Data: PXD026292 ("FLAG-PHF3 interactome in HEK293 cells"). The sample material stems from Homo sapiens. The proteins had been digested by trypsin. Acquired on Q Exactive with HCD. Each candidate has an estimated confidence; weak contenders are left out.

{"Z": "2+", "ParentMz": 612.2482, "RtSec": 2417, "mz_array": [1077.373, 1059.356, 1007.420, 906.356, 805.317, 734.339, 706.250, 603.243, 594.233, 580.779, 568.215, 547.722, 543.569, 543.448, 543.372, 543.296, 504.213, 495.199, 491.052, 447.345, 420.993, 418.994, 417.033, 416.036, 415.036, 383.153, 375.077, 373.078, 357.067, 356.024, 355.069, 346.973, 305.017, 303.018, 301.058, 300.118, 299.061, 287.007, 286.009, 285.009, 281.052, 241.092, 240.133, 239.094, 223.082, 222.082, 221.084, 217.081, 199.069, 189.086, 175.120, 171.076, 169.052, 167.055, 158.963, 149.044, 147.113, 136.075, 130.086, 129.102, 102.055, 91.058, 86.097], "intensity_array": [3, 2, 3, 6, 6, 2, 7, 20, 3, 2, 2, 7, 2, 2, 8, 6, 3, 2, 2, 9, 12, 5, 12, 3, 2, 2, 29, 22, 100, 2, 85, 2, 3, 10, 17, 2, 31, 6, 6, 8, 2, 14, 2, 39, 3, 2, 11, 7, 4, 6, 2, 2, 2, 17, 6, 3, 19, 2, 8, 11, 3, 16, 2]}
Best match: ESTTVTC[+45.9877]TGEK with a sodium ion in place of a proton (+21.982 Da); the site is not settled (0.90)
Protein match: PHD finger protein 3 (PHF3, Q92576)
Location: 879-889
Neutral mass: 1222.482 Da
What each peak is:
* 603.243 = parent-H2O++
* 147.113 = y1
* 129.102 = y1-H2O
* 130.086 = y1-NH3
* 547.722 = y10++
* 706.250 = y6
* 217.081 = b2
* 906.356 = y8
* 189.086 = a2
* 805.317 = y7
* 199.069 = b2-H2O
* 102.055 = a1
* 504.213 = y9++
* 1007.420 = y9
* 1077.373 = b10
* 300.118 = b3-H2O
* 1059.356 = b10-H2O
* 495.199 = y9-H2O++